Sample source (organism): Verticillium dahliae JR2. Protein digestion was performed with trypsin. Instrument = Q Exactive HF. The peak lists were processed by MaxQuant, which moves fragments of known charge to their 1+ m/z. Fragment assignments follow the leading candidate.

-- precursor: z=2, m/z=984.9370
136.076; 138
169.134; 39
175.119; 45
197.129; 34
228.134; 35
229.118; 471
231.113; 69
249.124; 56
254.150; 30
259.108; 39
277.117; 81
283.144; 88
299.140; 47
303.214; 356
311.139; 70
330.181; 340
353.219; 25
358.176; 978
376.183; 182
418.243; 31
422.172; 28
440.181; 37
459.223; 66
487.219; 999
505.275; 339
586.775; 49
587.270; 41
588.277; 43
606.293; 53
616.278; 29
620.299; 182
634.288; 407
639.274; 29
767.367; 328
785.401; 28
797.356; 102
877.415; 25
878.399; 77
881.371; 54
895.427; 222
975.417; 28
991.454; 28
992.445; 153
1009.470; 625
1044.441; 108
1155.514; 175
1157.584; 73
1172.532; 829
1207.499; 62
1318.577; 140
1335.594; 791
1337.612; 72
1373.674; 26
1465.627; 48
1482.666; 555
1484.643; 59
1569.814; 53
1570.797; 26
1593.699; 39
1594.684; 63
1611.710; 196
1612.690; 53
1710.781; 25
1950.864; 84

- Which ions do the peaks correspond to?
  {"303.21": "y2", "418.24": "y3", "505.28": "y4", "620.30": "y5", "767.37": "y6", "895.43": "y7", "1009.47": "y8", "1172.53": "y9", "586.78": "y9²⁺", "1335.59": "y10", "1482.67": "y11", "1611.71": "y12", "1710.78": "y13", "259.11": "b2", "358.18": "b3", "487.22": "b4", "634.29": "b5", "797.36": "b6", "877.42": "y7-H2O", "878.40": "y7-NH3", "991.45": "y8-H2O", "992.45": "y8-NH3", "1155.51": "y9-NH3", "1318.58": "y10-NH3", "1465.63": "y11-NH3", "1593.70": "y12-H2O", "1594.68": "y12-NH3", "616.28": "b5-H2O", "231.11": "a2", "330.18": "a3", "459.22": "a4", "606.29": "a5", "229.12": "int(VE)", "249.12": "int(EF-CO)", "277.12": "int(EF)", "283.14": "int(FY-CO)", "311.14": "int(FY)", "422.17": "int(EFY-H2O)", "440.18": "int(EFY)", "136.08": "immonium Y"}

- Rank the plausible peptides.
  1. [-17.0265]-QFVEFYYNQFDSDRK, probability 99%

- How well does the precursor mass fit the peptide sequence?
  The error is -4.8 ppm, given a calculated m/z of 984.9418.